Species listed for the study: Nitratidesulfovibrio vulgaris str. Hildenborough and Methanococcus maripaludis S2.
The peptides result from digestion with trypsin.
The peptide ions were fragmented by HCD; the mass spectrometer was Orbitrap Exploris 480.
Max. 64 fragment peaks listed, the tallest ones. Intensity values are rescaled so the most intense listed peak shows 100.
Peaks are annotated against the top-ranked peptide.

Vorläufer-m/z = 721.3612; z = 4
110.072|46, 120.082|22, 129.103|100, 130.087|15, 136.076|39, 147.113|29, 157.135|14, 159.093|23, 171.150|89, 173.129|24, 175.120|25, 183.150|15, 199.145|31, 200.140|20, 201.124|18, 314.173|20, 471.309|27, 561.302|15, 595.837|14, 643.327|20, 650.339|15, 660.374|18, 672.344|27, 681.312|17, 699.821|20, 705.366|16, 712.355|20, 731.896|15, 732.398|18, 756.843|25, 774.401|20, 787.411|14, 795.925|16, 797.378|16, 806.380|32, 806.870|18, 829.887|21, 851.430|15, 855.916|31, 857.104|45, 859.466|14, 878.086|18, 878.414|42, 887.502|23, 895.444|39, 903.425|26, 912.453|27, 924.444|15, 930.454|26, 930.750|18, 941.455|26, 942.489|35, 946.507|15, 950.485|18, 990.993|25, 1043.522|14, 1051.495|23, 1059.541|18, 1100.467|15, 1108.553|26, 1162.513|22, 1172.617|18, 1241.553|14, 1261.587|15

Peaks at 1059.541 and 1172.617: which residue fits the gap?
Observed 113.076, residue mass 113.084, matched to leucine or isoleucine (L/I).

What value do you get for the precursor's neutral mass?
2881.416 Da, where the mass equals 4 times (m/z − 1.00728).

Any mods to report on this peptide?
Modifications to report: none.

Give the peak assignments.
147.113  y1 +K
650.339  y6
787.411  y7 +H
1162.513  y10 +EMD
1261.587  y11 +V
699.821  y12(2+) +H
756.843  y13(2+) +N
806.380  y14(2+) +V
855.916  y15(2+) +V
912.453  y16(2+) +I
1051.495  y18(2+) +DY
857.104  y22(3+)
895.444  y23(3+) +D
199.145  b2 +VV
314.173  b3 +D
1059.541  b9
1172.617  b10 +I
129.103  y1-H2O
130.087  y1-NH3
797.378  y14-H2O(2+)
1108.553  b19-NH3(2+)
171.150  a2
173.129  int SL-CO
201.124  int SL
110.072  immonium H
136.076  immonium Y

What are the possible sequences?
  VVDPEKIDYIVVNHVEMDHSSSLEK - 90%

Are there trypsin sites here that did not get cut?
No cut occurred after K6, so the count is 1.